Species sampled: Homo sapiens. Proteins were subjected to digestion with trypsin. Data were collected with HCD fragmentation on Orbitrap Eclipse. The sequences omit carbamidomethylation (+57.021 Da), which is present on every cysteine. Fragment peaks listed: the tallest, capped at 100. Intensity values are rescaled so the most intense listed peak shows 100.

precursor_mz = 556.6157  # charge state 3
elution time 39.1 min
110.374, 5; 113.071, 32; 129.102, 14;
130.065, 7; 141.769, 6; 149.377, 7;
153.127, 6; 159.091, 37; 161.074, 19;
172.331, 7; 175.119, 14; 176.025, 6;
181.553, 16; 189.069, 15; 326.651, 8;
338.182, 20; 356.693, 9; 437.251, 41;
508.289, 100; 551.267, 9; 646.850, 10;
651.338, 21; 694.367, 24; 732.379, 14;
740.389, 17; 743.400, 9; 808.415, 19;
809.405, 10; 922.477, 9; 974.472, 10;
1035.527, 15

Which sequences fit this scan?
GMTSKQLNNWAVYR
Reliability: 0.99

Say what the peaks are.
159.091	imm(W)
161.074	a2
175.119	y1
189.069	b2
338.182	y2
437.251	y3
508.289	y4
694.367	y5
740.389	y12++
808.415	y6
974.472	b9

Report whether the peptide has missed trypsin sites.
The peptide has 1, after K5.

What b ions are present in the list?
b2 and b9.

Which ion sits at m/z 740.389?
Peak at m/z 740.389, assigned y12++: the last 12 residues (TSKQLNNWAVYR), charge 2+.

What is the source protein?
Structural maintenance of chromosomes flexible hinge domain-containing protein 1 (SMCHD1, A6NHR9), residues 188 to 201.